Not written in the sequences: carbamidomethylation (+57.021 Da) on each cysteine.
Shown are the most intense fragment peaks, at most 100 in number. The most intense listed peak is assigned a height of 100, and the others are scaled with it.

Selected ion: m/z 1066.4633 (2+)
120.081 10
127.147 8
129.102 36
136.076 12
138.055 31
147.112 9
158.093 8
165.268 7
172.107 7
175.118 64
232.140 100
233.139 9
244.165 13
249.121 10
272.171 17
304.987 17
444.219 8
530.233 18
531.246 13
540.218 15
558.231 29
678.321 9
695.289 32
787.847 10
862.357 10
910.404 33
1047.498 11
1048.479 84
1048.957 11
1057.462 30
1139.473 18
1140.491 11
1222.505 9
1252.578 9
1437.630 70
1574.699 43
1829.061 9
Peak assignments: 232.140 y2, 1437.630 y13, 175.118 y1, 1574.699 y14, 910.404 y8, 695.289 b6, 1057.462 p-H2O 2+, 558.231 b5, 1139.473 y10, 530.233 a5, 540.218 b5-H2O, 531.246 y5, 862.357 b8-H2O, 249.121 a2, 120.081 imm(F), 787.847 y14 2+, 678.321 y6, 1222.505 b11, 1252.578 y11, 444.219 y4, 158.093 y1-NH3
Best hit: EFSGHHGQINDMTFSPDGR
Match confidence: almost certain, 99%
Lower-ranked matches: none
Precursor mass error: -2.7 ppm
Matched intensity: 65%
Cleavages seen: 10 of 18
Organism: Mus musculus
Neutral mass: 2130.912 Da
Order not shown by the fragments: E1-H5, G7-Q8, N10-D11, M12-T13, P16-D17

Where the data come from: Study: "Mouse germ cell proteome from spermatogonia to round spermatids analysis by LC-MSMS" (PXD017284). The sample is from Mus musculus. The digest was prepared with trypsin. Fragmentation: HCD; instrument: Q Exactive HF.